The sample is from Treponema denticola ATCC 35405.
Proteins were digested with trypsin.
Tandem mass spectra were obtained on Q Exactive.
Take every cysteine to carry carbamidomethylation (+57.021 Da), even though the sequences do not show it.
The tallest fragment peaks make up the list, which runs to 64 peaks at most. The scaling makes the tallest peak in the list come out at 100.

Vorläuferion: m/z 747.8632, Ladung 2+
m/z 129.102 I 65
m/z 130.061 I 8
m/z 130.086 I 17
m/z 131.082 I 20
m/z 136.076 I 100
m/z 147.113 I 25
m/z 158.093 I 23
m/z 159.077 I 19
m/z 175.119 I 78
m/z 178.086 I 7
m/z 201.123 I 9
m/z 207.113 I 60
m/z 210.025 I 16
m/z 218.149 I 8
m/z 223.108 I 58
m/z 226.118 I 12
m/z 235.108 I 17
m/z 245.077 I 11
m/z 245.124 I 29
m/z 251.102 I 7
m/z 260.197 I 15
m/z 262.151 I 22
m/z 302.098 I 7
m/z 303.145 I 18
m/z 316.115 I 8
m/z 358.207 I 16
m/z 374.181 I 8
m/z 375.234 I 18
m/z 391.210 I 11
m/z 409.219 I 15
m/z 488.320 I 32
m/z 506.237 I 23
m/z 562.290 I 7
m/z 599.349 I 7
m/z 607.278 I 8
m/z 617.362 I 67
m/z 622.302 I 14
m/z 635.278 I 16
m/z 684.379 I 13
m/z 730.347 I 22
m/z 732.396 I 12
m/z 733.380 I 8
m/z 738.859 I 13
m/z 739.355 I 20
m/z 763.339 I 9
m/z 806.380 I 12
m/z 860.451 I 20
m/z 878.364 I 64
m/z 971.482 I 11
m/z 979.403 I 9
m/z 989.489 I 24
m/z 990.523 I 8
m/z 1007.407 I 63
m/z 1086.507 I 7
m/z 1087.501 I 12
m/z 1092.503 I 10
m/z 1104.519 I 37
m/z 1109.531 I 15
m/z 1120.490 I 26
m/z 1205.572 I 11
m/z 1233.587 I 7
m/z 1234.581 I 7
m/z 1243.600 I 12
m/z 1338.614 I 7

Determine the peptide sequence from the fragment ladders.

The neutral mass is 1493.712 Da for the 2+ precursor at m/z 747.8632.

y series, reading in from the C-terminus, initial value water plus a proton (19.018):
y1 175.119: +156.101 = R
y2 262.151: +87.032 = S
y3 375.234: +113.083 = L/I
y4 488.320: +113.086 = L/I
y5 617.362: +129.042 = E
y6 732.396: +115.034 = D
y7 860.451: +128.055 = Q
y8 989.489: +129.038 = E
y9 1104.519: +115.030 = D
From the last y ion to the whole peptide (MH+): 390.20 = residues left unassigned

Series: b; read from: N-terminus; start: a proton (1.007):
b2 235.108: +234.101 = a gap (could be A + Y, or F + S, or H + P, in either order)
b3 391.210: +156.102 = R
b4 506.237: +115.027 = D
b5 635.278: +129.041 = E
b6 763.339: +128.061 = Q
b7 878.364: +115.025 = D
b8 1007.407: +129.043 = E
b9 1120.490: +113.083 = L/I
b10 1233.587: +113.097 = L/I
Going from the last b ion to the whole peptide (MH+ minus water): 243.12 = a gap (could be D + K, or R + S, in either order)

Partial sequence: [gap 234.101]RDEQDELLSR. L is written for L/I.

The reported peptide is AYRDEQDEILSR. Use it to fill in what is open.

AY weighs 234.100, for the gap of 234.101.
Its calculated mass is 1493.711 Da, and the precursor gives 1493.712.

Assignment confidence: near certain
Peak assignments:
- 175.119: y(1)
- 262.151: y(2)
- 375.234: y(3)
- 488.320: y(4)
- 617.362: y(5)
- 732.396: y(6)
- 860.451: y(7)
- 989.489: y(8)
- 1104.519: y(9)
- 235.108: b(2)
- 391.210: b(3)
- 506.237: b(4)
- 635.278: b(5)
- 763.339: b(6)
- 878.364: b(7)
- 1007.407: b(8)
- 1120.490: b(9)
- 1233.587: b(10)
- 158.093: y(1)-NH3
- 245.124: y(2)-NH3
- 358.207: y(3)-NH3
- 599.349: y(5)-H2O
- 971.482: y(8)-H2O
- 1086.507: y(9)-H2O
- 1087.501: y(9)-NH3
- 1243.600: y(10)-NH3
- 622.302: y(10)-NH3++
- 374.181: b(3)-NH3
- 207.113: a(2)
- 1092.503: a(9)
- 738.859: p-H2O++
- 739.355: p-NH3++
- 201.123: internal-LS
- 245.077: internal-DE
- 136.076: imm. Y
- 1234.581: b(10) M+1